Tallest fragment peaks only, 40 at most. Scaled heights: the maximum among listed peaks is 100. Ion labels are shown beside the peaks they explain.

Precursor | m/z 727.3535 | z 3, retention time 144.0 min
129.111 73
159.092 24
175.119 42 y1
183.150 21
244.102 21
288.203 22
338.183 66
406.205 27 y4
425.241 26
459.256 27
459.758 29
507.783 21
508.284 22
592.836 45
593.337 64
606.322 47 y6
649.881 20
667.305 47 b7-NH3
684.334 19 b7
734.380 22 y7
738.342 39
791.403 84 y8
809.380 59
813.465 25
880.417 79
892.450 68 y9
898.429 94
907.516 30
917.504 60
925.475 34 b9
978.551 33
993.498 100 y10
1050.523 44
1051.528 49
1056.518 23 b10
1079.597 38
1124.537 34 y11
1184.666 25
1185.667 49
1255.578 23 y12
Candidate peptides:
1) LANAQDALQMMTTGQSLSGSR	99%
Formula: C87H150N28O33S2
Source protein: Enoyl-CoA hydratase protein (fadB2, Q2KCQ9)
Species: Rhizobium etli

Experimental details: This one is from Rhizobium etli CFN 42. Cells lysed in urea/CHAPS, reduced, alkylated with IAA, ethanol-precipitated, lysines chemically acetylated, trypsin-digested, SDC removed; nano-LC-MS/MS on Orbitrap, MaxQuant label-free identification. Experimental condition: strain: CFN42; material: free-living cells; setting: free-living culture; time: 6 h growth; medium: minimal medium with ammonium chloride and succinate. Proteins were proteolysed with trypsin. Run on LTQ, fragmented with HCD.